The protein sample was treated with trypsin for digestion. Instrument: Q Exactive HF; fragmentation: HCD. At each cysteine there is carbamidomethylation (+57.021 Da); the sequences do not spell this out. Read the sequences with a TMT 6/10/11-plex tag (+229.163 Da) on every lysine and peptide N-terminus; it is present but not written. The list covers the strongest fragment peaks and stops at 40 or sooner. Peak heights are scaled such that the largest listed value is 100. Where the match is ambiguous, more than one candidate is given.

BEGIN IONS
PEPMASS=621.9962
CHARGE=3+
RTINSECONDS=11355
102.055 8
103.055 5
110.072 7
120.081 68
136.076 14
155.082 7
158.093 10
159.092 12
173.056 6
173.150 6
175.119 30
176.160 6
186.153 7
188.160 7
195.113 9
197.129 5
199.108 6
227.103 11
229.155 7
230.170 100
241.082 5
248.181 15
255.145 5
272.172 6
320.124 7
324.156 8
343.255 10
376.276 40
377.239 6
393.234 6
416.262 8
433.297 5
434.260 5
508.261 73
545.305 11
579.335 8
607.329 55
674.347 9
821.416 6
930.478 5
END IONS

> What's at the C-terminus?
The residue is arginine (R).

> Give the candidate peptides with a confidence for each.
YDVPPELFEEQLR
Confidence in the match: very strong

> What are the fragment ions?
102.055 imm(E)
120.081 imm(F)
136.076 imm(Y)
158.093 y1-NH3
175.119 y1
195.113 int. PP
197.129 int. VP
199.108 int. PE-CO
227.103 int. PE
230.170 intact tag
324.156 int. PPE
393.234 b1
416.262 y3
508.261 b2
545.305 y4
579.335 a3
607.329 b3
674.347 y5
821.416 y6
930.478 b6

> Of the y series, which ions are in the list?
y1, y3, y4, y5 and y6.

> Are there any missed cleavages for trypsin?
It has none.